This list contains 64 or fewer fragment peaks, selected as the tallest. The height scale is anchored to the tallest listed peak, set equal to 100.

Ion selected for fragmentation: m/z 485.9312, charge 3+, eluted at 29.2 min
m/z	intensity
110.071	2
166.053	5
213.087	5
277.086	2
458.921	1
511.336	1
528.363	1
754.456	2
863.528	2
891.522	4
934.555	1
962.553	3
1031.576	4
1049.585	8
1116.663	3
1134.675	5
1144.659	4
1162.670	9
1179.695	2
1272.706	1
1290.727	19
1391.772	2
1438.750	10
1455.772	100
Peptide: RIIGAKDHASIQM[+15.9949]
Posterior probability: 99%
Modified residues: oxidation on M13
Calculated monoisotopic mass: 1454.7664 Da
Precursor error: +3.7 ppm
Share of listed intensity explained: 86%
Protein match: Small ribosomal subunit protein eS21 (RPS21, P63220)
Species: Homo sapiens
Measured neutral mass: 1454.772 Da
Order not fixed by the main ion series: R1-A5, K6-D7
Interpreted peaks: 166.053 [y1], 511.336 [b5], 754.456 [b7], 891.522 [b8], 962.553 [b9], 1049.585 [b10], 1162.670 [b11], 1290.727 [b12], 277.086 [y2-NH3], 1031.576 [b10-H2O], 1144.659 [b11-H2O], 934.555 [a9], 1134.675 [a11], 1455.772 [parent], 110.071 [immonium H]

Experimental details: Species sampled: Homo sapiens. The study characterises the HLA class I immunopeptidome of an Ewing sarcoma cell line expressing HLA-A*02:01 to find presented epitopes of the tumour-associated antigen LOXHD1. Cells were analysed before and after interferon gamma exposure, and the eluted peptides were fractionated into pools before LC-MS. The sample: run type: fraction series; strain: SK-N-MC expressing HLA-A*02:01; material: cells; health: Ewing sarcoma; treatment: untreated; extract: HLA class I peptides (bb7.2 immunoprecipitation); fraction: 7. The workflow contained no protease digestion step. What were the spectra measured on? Orbitrap Fusion.